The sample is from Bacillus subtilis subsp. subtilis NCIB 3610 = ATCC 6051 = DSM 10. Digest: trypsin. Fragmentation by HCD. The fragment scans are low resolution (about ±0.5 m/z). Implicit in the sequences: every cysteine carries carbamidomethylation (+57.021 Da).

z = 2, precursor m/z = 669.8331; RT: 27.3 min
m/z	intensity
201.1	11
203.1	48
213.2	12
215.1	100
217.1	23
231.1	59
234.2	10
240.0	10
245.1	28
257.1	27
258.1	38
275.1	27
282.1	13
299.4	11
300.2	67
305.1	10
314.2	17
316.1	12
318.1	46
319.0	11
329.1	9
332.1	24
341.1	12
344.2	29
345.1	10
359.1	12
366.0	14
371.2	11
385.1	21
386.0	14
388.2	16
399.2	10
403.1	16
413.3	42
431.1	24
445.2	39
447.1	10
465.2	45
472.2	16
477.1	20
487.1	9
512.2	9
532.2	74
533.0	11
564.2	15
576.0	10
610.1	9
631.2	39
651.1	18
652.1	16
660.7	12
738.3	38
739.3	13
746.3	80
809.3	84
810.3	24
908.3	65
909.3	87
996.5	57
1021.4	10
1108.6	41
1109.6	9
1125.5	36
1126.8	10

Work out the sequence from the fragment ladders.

Precursor record: m/z 669.8331 | charge 2+ | neutral mass 1337.652 Da.

y series | from C-terminus | start H2O + H+ (19.018):
y2 234.2: +215.2 = a gap that could be K/Q + S, or N + T
y3 305.1: +70.9 = A
y4 465.2: +160.1 = C(+57.02)
y5 564.2: +99.0 = V
y6 651.1: +86.9 = S
y7 738.3: +87.2 = S
y8 809.3: +71.0 = A
y9 908.3: +99.0 = V
y10 1021.4: +113.1 = L/I
y11 1108.6: +87.2 = S
What is left from the last y ion to MH+: 230.1 = a gap that could be D + D, or E + T, or M + V

The b-ion series, read from the N-terminus, with a start of 1.007 (one proton):
b2 231.1: +230.1 = a gap that could be D + D, or E + T, or M + V
b3 318.1: +87.0 = S
b4 431.1: +113.0 = L/I

Combined: <gap 230.1>SLVASSVCA<gap 215.2>. These steps give only the mass of each gap. Read L as L or I.

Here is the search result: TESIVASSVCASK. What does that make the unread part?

TE accounts for the 230.1 gap (calc. 230.090).
SK accounts for the 215.2 gap (calc. 215.127).
Peptide mass: 1337.650 Da (calculated).

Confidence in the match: firm
Assigned peaks: 203.1 -> a_2, 217.1 -> y_2-NH3, 231.1 -> b_2, 234.2 -> y_2, 300.2 -> b_3-H2O, 305.1 -> y_3, 318.1 -> b_3, 403.1 -> a_4, 431.1 -> b_4, 465.2 -> y_4, 512.2 -> b_5-H2O, 564.2 -> y_5, 651.1 -> y_6, 660.7 -> p-H2O(2+), 738.3 -> y_7, 739.3 -> y_7 13C, 809.3 -> y_8, 810.3 -> y_8 13C, 908.3 -> y_9, 1021.4 -> y_10, 1108.6 -> y_11, 1109.6 -> y_11 13C